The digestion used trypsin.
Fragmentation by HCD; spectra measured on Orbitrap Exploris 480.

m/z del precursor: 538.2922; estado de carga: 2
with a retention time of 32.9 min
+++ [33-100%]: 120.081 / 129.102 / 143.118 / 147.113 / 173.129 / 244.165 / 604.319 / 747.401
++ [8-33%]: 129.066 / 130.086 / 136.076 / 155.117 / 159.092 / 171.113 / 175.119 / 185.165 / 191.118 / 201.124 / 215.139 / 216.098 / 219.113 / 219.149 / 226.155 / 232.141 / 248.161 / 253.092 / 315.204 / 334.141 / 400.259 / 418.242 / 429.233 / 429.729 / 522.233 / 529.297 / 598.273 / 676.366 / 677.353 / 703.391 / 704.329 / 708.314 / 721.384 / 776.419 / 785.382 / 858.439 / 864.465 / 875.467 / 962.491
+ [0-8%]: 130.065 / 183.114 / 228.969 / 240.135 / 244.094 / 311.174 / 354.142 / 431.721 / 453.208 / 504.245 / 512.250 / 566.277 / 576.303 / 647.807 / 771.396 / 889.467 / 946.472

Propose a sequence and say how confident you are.
- LSQAFEGVPK, secure, 99%

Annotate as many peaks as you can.
immonium F 120.08; y1-H2O+ 129.10; y1-NH3+ 130.09; y1+ 147.11; a2+ 173.13; b2-H2O+ 183.11; int AF-CO 191.12; b2+ 201.12; int SQ 216.10; int AF 219.11; y2-H2O+ 226.16; y2+ 244.17; b3-H2O+ 311.17; int FEG 334.14; y4+ 400.26; y8-H2O++ 429.23; y5+ 529.30; y6+ 676.37; y7+ 747.40; y8-NH3+ 858.44; y8+ 875.47; y9+ 962.49

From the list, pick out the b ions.
b2.